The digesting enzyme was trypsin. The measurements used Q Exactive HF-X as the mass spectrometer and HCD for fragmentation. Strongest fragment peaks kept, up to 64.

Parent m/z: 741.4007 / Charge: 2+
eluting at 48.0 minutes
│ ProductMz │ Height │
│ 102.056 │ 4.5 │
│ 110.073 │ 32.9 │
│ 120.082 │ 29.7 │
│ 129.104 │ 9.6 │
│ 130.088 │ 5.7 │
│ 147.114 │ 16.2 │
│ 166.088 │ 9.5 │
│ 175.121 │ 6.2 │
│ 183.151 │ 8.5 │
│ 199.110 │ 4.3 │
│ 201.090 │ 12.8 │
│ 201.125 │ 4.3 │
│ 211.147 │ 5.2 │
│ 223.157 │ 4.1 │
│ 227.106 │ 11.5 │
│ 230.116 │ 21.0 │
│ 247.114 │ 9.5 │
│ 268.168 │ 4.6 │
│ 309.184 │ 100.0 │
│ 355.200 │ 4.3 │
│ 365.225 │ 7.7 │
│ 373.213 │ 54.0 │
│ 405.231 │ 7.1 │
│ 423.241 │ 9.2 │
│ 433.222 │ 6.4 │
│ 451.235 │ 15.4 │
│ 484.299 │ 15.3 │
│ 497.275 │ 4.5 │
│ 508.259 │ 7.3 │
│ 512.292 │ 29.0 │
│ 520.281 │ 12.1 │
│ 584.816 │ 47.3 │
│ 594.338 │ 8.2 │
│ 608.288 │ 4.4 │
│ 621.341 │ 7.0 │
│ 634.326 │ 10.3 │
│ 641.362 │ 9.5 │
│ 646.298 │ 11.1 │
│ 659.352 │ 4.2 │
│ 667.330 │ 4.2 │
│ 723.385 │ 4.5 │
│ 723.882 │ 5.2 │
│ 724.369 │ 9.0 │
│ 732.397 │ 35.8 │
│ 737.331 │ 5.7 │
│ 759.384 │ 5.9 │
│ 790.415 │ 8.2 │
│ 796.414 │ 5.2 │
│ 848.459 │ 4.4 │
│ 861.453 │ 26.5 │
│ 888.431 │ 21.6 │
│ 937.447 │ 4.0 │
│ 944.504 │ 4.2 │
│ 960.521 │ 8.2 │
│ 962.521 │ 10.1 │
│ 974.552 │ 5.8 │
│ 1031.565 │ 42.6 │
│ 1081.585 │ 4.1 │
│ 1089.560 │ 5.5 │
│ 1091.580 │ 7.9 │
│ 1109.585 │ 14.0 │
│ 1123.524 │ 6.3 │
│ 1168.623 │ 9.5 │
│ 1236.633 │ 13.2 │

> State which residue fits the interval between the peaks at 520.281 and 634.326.
The residue matching the gap of 114.045 is asparagine (N), residue mass 114.043.

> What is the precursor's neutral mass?
Multiplying (m/z − 1.00728) by 2 gives a neutral mass of 1480.787 Da.

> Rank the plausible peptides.
EALHGINLNFPEK
Chance of being right: 0.99
Other possibilities: none found

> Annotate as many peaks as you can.
102.056: a1
110.073: immonium H
120.082: immonium F
129.104: y1-H2O
130.088: y1-NH3
147.114: y1
199.110: internal PE-CO
201.090: b2
227.106: internal PE
355.200: y3-H2O
373.213: y3
423.241: a4
433.222: b4-H2O
451.235: b4
508.259: b5
520.281: y4
584.816: y10(2+)
621.341: b6
634.326: y5
641.362: y11(2+)
732.397: prec-H2O(2+)
861.453: y7
944.504: b9-H2O
962.521: b9
1031.565: y9
1081.585: a10
1091.580: b10-H2O
1109.585: b10
1168.623: y10
Apparently also in the isolation window: VM(ox)FEVAGVSEATAR (2+), giving y1 175.121, b2 247.114, y8 790.415, y10 960.521, y11 1089.560, y12 1236.633